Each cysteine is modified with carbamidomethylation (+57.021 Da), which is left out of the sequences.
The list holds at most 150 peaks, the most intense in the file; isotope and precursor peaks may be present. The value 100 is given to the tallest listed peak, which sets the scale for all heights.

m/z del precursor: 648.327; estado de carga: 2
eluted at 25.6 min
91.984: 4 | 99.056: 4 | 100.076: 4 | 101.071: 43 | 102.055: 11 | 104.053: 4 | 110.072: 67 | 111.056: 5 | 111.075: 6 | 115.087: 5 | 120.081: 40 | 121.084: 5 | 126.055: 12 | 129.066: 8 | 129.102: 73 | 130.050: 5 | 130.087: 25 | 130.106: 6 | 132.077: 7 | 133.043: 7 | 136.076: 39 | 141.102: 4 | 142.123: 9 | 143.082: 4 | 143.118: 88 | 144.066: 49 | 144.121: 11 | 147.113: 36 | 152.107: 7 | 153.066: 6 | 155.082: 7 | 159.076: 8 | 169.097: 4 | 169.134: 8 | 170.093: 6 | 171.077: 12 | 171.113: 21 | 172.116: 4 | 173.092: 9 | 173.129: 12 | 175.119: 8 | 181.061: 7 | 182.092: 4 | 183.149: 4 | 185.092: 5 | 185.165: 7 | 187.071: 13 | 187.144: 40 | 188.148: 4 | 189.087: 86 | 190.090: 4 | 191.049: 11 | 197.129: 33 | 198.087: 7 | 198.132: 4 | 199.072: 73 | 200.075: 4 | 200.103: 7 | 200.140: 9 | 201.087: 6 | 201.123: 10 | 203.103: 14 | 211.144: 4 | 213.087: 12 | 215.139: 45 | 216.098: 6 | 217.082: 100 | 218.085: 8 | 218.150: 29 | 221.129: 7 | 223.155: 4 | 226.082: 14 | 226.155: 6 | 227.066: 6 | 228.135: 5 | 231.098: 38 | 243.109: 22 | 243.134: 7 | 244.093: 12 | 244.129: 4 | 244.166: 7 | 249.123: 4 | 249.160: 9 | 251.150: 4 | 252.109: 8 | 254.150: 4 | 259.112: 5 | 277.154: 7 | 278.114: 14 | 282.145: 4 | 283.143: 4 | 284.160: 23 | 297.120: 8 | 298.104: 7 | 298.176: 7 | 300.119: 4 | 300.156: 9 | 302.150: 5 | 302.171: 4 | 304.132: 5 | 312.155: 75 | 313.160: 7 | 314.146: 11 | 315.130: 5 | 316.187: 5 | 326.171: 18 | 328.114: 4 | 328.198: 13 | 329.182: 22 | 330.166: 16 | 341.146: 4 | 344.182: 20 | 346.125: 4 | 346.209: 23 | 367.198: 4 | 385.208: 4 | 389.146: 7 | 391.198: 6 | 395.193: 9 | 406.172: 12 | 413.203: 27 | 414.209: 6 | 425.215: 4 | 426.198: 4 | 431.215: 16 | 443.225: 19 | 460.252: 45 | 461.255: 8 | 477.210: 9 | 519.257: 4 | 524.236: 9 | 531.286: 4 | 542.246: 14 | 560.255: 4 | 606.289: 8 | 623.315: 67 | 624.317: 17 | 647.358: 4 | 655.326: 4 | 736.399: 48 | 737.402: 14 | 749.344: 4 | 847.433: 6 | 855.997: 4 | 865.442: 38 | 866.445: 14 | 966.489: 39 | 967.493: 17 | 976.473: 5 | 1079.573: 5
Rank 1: DTLTEIYNQAK, very strong
Calculated monoisotopic mass: 1294.6405 Da
Matched intensity: 62%
Bond coverage: 9 of 10
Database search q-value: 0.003
Protein: Outer membrane protein TolC (tolC, A0AAW4AV72)
Protein positions: 23-33
Observed mass: 1294.639 Da
Termini: one end was not made by the enzyme
Residues the ladder does not order: D1-T2
Assigned peaks: b2 217.08, a2 189.09, y1-H2O 129.10, b2-H2O 199.07, y5 623.32, y6 736.40, y4 460.25, internal TL 215.14, immonium Q 101.07, internal TL-CO 187.14, y8 966.49, immonium Y 136.08, internal TE 231.10, y7 865.44, y1 147.11, internal TL-H2O 197.13, y2 218.15, b4-H2O 413.20, y1-NH3 130.09, y3 346.21, y3-NH3 329.18, internal NQ 243.11, internal LTE 344.18, y4-NH3 443.23, internal LTE-H2O 326.17, y5 isotope 624.32, y8 isotope 967.49, b3 330.17, b4 431.22, internal TE-CO 203.10, internal YN 278.11, y6 isotope 737.40, y7 isotope 866.45, b5-H2O 542.25, y3-H2O 328.20, internal YNQ 406.17, internal TE-H2O 213.09, immonium E 102.06, internal NQA 314.15, y2-NH3 201.12, internal YNQA 477.21, y2-H2O 200.14, internal IY-CO 249.16, y4 isotope 461.26, y5-NH3 606.29, b2 isotope 218.09, internal TLT-H2O 298.18, internal QA 200.10, internal IY 277.15, internal EI 243.13, y1-H2O isotope 130.11, y7-H2O 847.43, internal IYN 391.20, b4-H2O isotope 414.21, y9 1079.57, internal TLT 316.19, a3 302.17, y9-H2O²⁺ 531.29, b5 560.26, internal IYNQ 519.26, b2-H2O isotope 200.08, a2 isotope 190.09, internal TL-H2O isotope 198.13, b6-H2O 655.33, internal TL-CO isotope 188.15

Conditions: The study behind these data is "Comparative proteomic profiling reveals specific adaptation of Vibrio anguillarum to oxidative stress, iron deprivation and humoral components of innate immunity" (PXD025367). Taxonomy: Vibrio anguillarum. Protein digestion was performed with trypsin. Instrument: Q Exactive, HCD.